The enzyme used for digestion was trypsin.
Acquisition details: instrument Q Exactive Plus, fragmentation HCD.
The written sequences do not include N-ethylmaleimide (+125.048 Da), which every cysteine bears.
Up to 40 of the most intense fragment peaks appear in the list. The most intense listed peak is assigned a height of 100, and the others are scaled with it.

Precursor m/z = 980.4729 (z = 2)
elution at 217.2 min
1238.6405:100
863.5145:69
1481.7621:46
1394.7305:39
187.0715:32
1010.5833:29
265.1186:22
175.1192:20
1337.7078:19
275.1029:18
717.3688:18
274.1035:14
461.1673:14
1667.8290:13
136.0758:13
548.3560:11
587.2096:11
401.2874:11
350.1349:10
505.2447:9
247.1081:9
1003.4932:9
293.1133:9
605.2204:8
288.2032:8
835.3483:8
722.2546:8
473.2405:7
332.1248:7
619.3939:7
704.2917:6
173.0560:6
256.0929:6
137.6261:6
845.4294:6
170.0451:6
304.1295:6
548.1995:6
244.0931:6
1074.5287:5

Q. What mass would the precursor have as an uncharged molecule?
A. That works out to 1958.931 Da: (m/z − 1.00728) × 2.

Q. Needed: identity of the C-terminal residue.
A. Arginine, symbol R.

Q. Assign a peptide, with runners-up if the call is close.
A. EYGESGVCFPFAFLIR
Probability correct: 99%

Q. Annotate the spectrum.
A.
immonium Y 136.0758
y_1 175.1192
internal-GE 187.0715
internal-GES-H2O 256.0929
a_2 265.1186
internal-GES 274.1035
b_2-H2O 275.1029
y_2 288.2032
b_2 293.1133
b_3-H2O 332.1248
b_3 350.1349
y_3 401.2874
b_4-H2O 461.1673
b_5-H2O 548.1995
y_4 548.3560
b_6-H2O 605.2204
y_5 619.3939
b_7-H2O 704.2917
y_7 863.5145
y_8 1010.5833
y_9 1238.6405
y_10 1337.7078
y_11 1394.7305
y_12 1481.7621
y_14 1667.8290